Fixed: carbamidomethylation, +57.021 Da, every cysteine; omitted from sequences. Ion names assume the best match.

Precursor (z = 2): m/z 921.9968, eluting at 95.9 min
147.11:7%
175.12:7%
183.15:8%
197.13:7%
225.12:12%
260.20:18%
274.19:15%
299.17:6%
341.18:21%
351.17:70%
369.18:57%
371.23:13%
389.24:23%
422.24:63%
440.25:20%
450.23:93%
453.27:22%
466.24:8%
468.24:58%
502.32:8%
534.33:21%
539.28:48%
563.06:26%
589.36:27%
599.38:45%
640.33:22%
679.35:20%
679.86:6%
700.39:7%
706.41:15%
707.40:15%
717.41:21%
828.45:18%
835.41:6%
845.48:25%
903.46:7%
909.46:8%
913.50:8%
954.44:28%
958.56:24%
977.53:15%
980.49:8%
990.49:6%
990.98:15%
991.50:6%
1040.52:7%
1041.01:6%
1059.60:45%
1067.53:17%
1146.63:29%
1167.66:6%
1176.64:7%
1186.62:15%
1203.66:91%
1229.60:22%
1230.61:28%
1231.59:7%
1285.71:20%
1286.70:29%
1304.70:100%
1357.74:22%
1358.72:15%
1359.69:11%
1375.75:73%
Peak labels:
147.11  y1 +K
260.20  y2 +L
389.24  y3 +E
502.32  y4 +L
717.41  y6 +QS
958.56  y8 +LQ
1059.60  y9 +T
1146.63  y10 +S
1203.66  y11 +G
1304.70  y12 +T
1375.75  y13 +A
225.12  b2 +(pyro)-QL
369.18  b4 +GS
468.24  b5 +V
539.28  b6 +A
640.33  b7 +T
371.23  y3-H2O
700.39  y6-NH3
828.45  y7-NH3
1186.62  y11-NH3
1286.70  y12-H2O
1357.74  y13-H2O
1358.72  y13-NH3
679.86  y13-NH3++
351.17  b4-H2O
450.23  b5-H2O
197.13  a2
341.18  a4
440.25  a5
Candidates:
#1 (pyro)-QLGSVATGSTLQQSLELK | 99%
Mods: cyclisation to pyroglutamate on the N-terminus
Chemical formula: C79H135N21O29
Share of listed intensity explained: 63%

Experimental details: Organism(s): Homo sapiens. Sample details: strain: NB4; material: cells; medium: RPMI-1640; method: label-free nanoLC-MS/MS, Q Exactive, Top10 HCD. Proteolysis was carried out with trypsin. Fragmentation = HCD.